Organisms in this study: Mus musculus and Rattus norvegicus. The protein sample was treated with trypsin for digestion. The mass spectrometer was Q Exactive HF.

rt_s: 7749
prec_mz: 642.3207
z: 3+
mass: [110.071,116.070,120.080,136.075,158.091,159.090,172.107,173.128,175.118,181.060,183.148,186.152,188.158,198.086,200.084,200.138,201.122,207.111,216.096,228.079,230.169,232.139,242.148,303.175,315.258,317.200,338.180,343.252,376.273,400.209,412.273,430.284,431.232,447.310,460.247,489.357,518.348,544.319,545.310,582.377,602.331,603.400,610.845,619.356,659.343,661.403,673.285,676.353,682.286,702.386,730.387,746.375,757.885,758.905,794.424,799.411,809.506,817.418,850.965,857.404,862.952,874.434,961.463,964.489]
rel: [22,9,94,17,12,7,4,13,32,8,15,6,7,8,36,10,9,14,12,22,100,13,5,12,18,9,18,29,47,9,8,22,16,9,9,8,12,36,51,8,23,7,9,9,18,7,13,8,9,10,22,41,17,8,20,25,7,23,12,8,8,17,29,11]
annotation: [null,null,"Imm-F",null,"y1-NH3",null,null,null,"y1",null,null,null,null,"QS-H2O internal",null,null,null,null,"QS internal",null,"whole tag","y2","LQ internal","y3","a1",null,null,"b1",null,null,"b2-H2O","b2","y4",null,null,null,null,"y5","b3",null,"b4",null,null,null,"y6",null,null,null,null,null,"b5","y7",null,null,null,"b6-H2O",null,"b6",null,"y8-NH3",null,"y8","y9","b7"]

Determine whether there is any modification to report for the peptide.
Yes, record a TMT 6/10/11-plex tag on the N-terminus.

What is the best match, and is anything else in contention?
{"[+229.1629]-LSDGQSFSQSDLQAGR": "very strong, 99%"}